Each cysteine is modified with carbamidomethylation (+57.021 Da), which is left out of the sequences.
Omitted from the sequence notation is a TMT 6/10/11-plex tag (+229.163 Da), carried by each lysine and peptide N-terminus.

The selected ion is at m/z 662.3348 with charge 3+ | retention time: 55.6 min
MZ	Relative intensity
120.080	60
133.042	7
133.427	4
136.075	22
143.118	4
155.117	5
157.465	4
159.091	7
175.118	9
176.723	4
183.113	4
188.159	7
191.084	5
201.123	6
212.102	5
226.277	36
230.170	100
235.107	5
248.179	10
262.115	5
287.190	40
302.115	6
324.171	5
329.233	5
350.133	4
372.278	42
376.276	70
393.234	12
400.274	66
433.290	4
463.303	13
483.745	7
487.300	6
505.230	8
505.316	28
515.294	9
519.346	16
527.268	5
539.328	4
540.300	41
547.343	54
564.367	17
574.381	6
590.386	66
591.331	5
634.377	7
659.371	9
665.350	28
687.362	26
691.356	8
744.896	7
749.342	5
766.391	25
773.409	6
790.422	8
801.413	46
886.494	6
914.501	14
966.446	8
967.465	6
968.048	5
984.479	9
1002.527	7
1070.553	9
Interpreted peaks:
- 376.276: y1 +K
- 505.316: y2 +E
- 665.350: y3 +C
- 766.391: y4 +T
- 984.479: y6 +SM
- 393.234: b1 +Y
- 540.300: b2 +F
- 687.362: b3 +F
- 801.413: b4 +N
- 914.501: b5 +L
- 487.300: y2-H2O
- 324.171: y3-H2O²⁺
- 966.446: y6-H2O
- 1070.553: b7-H2O
- 659.371: a3
- 120.080: imm. F
- 133.042: imm. C(cam)
- 136.075: imm. Y
- 230.170: tag ion
Proposed peptide: YFFNLSSMTCEK (confidence 99%)
Mods: only the fixed ones
Elemental formula: C84[13C]8H139N17[15N]2O25S2
Monoisotopic mass: 1983.9840 Da
Precursor error: -0.7 ppm
Matched intensity: 48%
Backbone bonds with an ion: 10 of 11
Protein's organism: Homo sapiens
Observed mass: 1983.983 Da

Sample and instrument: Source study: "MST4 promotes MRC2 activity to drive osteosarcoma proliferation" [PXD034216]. Taxon: Homo sapiens. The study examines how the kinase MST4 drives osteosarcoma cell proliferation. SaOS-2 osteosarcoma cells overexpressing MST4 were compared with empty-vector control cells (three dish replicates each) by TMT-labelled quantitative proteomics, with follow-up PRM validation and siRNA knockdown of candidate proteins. Sample details: strain: SaOS-2; material: osteosarcoma cells; tmt mix: MST4 overexpression and empty vector control, three replicates each. For digestion, trypsin was used. Instrument used: Orbitrap Fusion. Fragmentation used: HCD.